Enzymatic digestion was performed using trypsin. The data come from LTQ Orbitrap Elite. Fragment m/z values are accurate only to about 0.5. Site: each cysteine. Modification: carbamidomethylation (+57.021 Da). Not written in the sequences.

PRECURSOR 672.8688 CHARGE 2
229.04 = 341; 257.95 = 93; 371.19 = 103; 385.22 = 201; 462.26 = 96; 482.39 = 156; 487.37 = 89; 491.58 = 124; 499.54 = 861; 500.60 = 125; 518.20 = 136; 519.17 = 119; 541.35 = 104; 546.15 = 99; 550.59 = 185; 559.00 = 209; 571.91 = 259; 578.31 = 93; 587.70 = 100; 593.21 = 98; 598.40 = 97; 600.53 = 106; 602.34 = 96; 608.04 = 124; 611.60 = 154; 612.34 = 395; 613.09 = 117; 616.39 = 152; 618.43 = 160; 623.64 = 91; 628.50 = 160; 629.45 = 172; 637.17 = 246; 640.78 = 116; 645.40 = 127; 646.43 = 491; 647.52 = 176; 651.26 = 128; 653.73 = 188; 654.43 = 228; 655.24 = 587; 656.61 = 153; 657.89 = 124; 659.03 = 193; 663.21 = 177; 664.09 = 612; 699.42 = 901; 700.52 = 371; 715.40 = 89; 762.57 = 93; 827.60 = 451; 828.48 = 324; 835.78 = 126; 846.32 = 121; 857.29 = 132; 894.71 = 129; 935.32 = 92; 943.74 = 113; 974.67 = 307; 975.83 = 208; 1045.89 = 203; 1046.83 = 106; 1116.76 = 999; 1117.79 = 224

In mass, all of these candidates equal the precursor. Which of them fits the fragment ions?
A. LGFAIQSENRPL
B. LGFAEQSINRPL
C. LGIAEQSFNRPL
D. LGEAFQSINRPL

Choice D, LGEAFQSINRPL. Matched fragment ions of the b and y series: 10 for A, 13 for B, 11 for C and 17 for D.

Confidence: firm, 99%
Annotated peaks: 229.04 y2; 371.19 b4; 385.22 y3; 482.39 y4-NH3; 499.54 y4; 500.60 y4 isotope; 518.20 b5; 612.34 y5; 616.39 y11++; 628.50 b6-H2O; 629.45 b6-NH3; 646.43 b6; 647.52 b6 isotope; 664.09 precursor-H2O++; 699.42 y6; 700.52 y6 isotope; 715.40 b7-H2O; 827.60 y7; 974.67 y8; 975.83 y8 isotope; 1045.89 y9; 1046.83 y9 isotope; 1116.76 b10; 1117.79 b10 isotope